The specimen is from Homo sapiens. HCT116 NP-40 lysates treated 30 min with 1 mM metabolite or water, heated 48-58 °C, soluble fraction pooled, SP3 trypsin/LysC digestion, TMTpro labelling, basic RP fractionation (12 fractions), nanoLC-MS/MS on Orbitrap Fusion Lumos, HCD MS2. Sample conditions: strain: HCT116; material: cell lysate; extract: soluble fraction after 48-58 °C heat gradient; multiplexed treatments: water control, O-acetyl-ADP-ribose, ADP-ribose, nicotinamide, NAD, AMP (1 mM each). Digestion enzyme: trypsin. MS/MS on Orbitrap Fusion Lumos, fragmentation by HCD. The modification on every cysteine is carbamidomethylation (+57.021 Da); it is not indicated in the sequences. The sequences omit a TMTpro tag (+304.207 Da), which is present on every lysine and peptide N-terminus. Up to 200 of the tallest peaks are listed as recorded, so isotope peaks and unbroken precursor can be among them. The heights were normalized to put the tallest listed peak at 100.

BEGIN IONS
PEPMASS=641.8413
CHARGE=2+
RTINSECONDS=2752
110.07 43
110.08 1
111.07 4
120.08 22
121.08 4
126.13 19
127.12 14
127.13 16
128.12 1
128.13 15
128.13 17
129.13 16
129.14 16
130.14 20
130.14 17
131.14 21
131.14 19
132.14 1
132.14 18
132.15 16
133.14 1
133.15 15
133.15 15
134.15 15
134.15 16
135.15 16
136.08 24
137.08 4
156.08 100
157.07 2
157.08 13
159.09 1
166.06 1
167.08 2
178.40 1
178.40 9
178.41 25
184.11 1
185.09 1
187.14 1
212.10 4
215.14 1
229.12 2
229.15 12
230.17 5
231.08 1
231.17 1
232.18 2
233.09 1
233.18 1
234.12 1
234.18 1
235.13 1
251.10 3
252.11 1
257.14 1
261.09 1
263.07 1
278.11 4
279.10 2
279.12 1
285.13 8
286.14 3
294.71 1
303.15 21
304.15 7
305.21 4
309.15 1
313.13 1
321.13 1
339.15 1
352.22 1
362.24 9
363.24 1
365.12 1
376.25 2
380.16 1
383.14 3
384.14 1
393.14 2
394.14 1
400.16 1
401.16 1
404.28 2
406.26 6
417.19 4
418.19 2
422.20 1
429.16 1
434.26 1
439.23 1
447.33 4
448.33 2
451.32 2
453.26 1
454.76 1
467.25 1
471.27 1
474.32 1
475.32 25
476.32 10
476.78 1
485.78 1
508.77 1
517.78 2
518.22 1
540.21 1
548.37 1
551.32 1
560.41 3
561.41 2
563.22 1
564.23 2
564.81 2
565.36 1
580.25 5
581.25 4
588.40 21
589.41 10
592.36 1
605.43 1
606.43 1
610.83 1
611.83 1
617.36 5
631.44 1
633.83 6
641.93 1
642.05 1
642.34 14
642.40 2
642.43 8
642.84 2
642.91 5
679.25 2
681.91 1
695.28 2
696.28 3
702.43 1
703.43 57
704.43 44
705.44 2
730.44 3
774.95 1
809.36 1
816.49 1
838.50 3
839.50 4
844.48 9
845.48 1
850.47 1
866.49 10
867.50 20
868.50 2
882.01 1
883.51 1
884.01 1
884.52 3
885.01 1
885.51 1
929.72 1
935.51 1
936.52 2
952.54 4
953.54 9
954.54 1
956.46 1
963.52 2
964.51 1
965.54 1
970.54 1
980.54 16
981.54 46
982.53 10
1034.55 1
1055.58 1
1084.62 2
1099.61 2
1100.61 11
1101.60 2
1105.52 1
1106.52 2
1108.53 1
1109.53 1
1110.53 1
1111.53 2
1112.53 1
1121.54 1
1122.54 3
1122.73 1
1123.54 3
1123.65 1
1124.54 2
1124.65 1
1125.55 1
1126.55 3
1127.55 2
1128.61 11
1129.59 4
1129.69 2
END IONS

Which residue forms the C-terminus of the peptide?
Histidine, symbol H.

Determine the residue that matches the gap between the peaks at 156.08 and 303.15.
The distance between the peaks is 147.07, which fits the residue mass of phenylalanine (F), 147.07.

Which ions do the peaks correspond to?
y1+ = 156.08; y2+ = 303.15; y3+ = 417.19; y4+ = 580.25; y5+ = 695.28; b1+ = 362.24; b2+ = 475.32; b3+ = 588.40; b4+ = 703.43; b5+ = 866.49; b6+ = 980.54; y2-H2O+ = 285.13; y3-NH3+ = 400.16; y4-NH3+ = 563.22; a2+ = 447.33; a3+ = 560.41; a5+ = 838.50; a6+ = 952.54; internal ID = 229.12; internal DY-CO = 251.10; internal YN = 278.11; internal DY = 279.10; internal DYN = 393.14; internal DYNF = 540.21; H immonium = 110.07; F immonium = 120.08; Y immonium = 136.08; whole tag = 305.21; reporter = 126.13; reporter = 127.12; reporter = 127.13; reporter = 128.12; reporter = 128.13; reporter = 128.13; reporter = 129.13; reporter = 129.14; reporter = 130.14; reporter = 130.14; reporter = 131.14; reporter = 131.14; reporter = 132.14; reporter = 132.14; reporter = 132.15; reporter = 133.14; reporter = 133.15; reporter = 133.15; reporter = 134.15; reporter = 134.15; reporter = 135.15; H immonium iso1 = 111.07; F immonium iso1 = 121.08; Y immonium iso1 = 137.08; y1+ iso1 = 157.08; internal DY-CO iso1 = 252.11; internal YN iso1 = 279.12; y2-H2O+ iso1 = 286.14; y2+ iso1 = 304.15; b1+ iso1 = 363.24; internal DYN iso1 = 394.14; y3+ iso1 = 418.19; a2+ iso1 = 448.33; b2+ iso1 = 476.32; a3+ iso1 = 561.41; b3+ iso1 = 589.41; b4+ iso1 = 704.43; b4+ iso2 = 705.44

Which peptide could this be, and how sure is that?
* GLIDYNFH (99%)